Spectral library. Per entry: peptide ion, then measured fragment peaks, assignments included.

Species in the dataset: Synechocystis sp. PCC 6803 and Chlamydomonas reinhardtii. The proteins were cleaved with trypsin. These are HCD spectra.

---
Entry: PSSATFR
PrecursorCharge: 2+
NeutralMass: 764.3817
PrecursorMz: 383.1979
peak_mz: [668.334, 581.303, 157.097, 175.119, 185.092, 650.325, 494.271, 226.282, 305.160, 167.081, 226.266, 423.233, 678.318, 254.113, 406.207, 120.081, 158.092, 632.311, 651.318, 329.146, 322.187, 638.323, 249.123, 563.293, 228.097, 624.309, 139.086, 564.281, 282.150, 633.300, 144.679, 359.151, 411.160, 426.203, 292.027]
y: [1.000, 0.411, 0.236, 0.111, 0.089, 0.086, 0.081, 0.065, 0.050, 0.049, 0.047, 0.041, 0.031, 0.031, 0.030, 0.029, 0.026, 0.026, 0.025, 0.024, 0.023, 0.021, 0.020, 0.020, 0.018, 0.015, 0.015, 0.014, 0.013, 0.012, 0.012, 0.011, 0.011, 0.010, 0.010]
ann: ["y6", "y5", "a2", "y1", "b2", "y6-H2O", "y4", null, "y2-NH3", "b2-H2O", null, "y3", null, "b3-H2O", "y3-NH3", "imm. F", "y1-NH3", null, null, null, "y2", null, "internal-TF", "y5-H2O", null, null, null, "y5-NH3", "y5-H2O(2+)", null, null, null, null, null, null]
Estimated confidence: confident

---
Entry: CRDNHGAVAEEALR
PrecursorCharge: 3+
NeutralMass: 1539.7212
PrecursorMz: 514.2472
peak_mz: [342.137, 226.268, 688.358, 377.655, 299.629, 226.284, 787.432, 489.185, 313.627, 617.322, 488.281, 369.143, 363.658, 915.486, 791.146, 175.119, 375.146, 419.235, 427.190, 179.356, 626.827, 226.451, 252.035]
y: [1.000, 0.849, 0.683, 0.574, 0.541, 0.480, 0.356, 0.240, 0.235, 0.233, 0.198, 0.183, 0.183, 0.179, 0.143, 0.143, 0.136, 0.122, 0.121, 0.120, 0.119, 0.104, 0.104]
ann: ["b6(2+)", null, "y6", "b7(2+)", null, null, "y7", "b4", "b5(2+)", "y5", "y4", "b7-NH3(2+)", null, "y9", null, "y1", "b3", null, "b8(2+)", null, null, null, null]
Estimated confidence: confident